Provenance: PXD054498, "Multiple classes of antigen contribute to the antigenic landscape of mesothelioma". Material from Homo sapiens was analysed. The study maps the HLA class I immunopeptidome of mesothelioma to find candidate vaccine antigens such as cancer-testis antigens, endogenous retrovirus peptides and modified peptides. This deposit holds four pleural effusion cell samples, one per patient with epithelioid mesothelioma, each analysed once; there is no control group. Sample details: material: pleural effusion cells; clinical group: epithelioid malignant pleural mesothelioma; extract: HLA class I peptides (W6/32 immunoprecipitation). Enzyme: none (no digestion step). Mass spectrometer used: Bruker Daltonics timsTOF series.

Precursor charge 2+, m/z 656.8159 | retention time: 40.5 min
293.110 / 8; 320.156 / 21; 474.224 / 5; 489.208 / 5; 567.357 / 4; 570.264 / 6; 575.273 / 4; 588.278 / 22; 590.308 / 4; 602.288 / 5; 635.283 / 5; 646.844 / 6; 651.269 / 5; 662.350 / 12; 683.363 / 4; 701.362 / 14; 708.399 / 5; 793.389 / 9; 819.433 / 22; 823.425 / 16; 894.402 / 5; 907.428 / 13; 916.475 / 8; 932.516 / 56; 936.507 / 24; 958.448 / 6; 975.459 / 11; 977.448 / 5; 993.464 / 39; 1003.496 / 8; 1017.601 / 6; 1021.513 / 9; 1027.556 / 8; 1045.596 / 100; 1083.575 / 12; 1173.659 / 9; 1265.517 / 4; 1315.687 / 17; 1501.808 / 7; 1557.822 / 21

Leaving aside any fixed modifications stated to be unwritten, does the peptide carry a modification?
No modifications to list.

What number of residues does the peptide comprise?
11 residues in total.

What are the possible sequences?
1. EYLNMDKVPGF, 0.99

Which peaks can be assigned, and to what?
b2 = 293.11, y3 = 320.16, internal-NMDK = 489.21, b5 = 651.27, y6 = 662.35, y7 = 793.39, b7 = 894.40, y8 = 907.43, b8-H2O = 975.46, b8 = 993.46, y9-NH3 = 1003.50

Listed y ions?
y3, y6, y7 and y8.

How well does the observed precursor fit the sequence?
The m/z should be 656.8157 in theory, so the error is +0.2 ppm.

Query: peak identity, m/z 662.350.
The peak at m/z 662.350 is assigned to y6, which represents the last 6 residues (DKVPGF), charge 1+.

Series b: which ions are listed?
b2, b5, b7 and b8.